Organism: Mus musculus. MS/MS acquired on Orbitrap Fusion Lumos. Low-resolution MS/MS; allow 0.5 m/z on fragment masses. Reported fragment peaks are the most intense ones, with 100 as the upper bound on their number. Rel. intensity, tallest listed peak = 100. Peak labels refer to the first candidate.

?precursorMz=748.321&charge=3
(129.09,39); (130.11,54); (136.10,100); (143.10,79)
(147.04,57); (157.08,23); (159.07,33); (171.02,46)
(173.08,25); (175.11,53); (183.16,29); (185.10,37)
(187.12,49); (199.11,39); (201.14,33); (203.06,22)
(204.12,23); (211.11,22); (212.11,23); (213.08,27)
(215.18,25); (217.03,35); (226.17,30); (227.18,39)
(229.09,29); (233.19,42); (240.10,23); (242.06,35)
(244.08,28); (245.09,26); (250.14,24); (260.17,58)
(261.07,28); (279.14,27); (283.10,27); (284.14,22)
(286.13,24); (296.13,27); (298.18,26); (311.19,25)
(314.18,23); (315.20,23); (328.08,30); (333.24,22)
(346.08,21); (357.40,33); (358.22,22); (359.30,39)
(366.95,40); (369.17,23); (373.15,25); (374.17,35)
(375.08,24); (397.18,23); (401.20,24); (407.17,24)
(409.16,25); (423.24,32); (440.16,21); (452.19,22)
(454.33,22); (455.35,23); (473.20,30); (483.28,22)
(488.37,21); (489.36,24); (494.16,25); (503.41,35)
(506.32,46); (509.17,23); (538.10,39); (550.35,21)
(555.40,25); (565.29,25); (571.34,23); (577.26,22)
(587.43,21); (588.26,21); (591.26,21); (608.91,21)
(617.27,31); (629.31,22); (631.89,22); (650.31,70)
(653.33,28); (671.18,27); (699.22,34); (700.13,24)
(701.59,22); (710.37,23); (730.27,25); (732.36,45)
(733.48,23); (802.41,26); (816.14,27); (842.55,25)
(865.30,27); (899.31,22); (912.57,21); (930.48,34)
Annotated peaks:
- y1, 147.04
- y2, 260.17
- y3, 359.30
- y4, 506.32
- y6, 732.36
- y7, 899.31
- y10^2, 653.33
- b2, 171.02
- b3, 286.13
- b4, 373.15
- y1-H2O, 129.09
- a2, 143.10
- y8-H3PO4 or y16-H3PO4^2, 930.48
- imm(Y), 136.10
- y6 M+1, 733.48
Proposed peptides:
1. AVDSGYDTENYES[Phospho]PEFVLK (98%)
Mods: phosphorylation on S13
Monoisotopic mass: 2241.9355 Da
Source protein: Serine/threonine-protein kinase LMTK1 (Aatk, Q80YE4)
Organism: Mus musculus
Neutral mass: 2241.941 Da
Residues whose order the peaks leave open: A1-V2, G5-E9, N10-E12, P14-E15